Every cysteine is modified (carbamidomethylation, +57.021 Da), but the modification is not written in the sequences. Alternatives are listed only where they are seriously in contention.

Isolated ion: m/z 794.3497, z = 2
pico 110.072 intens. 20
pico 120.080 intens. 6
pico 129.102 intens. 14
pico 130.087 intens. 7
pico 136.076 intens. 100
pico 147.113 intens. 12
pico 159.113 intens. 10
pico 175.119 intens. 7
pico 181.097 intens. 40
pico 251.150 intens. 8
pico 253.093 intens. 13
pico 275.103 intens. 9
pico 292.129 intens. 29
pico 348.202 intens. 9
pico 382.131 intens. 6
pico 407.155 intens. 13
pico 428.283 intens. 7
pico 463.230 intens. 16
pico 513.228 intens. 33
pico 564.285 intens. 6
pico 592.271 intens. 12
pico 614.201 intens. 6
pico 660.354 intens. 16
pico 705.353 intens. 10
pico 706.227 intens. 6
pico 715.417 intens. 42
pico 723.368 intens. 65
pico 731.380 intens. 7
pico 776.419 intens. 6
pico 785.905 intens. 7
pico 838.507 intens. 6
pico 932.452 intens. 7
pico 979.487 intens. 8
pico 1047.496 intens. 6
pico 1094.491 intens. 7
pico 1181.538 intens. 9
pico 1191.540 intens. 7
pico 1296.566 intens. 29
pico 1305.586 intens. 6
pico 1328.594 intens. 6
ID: YQDSDNAAPLHDEL (high)
Mods: none
Molecular formula: C67H98N18O27
Precursor error: -0.0 ppm
Matched intensity: 63%
Cleavages seen: 6 of 13
Order not shown by the fragments: Y1-Q2, N6-A8, P9-L10, H11-L14
Fragment matches: {"immonium H": 110.07, "immonium Y": 136.08, "int LH": 251.15, "int HD": 253.09, "b2-NH3+": 275.10, "b2+": 292.13, "int PLH": 348.20, "b3+": 407.16, "int PLHD": 463.23, "y4+": 513.23, "int PLHDE": 592.27, "y6-H2O+": 705.35, "b6-NH3+": 706.23, "y6+": 723.37, "y9+": 979.49, "y10+": 1094.49, "y11+": 1181.54, "y12+": 1296.57}

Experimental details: Proteins were digested with trypsin. The peptide ions were fragmented by HCD.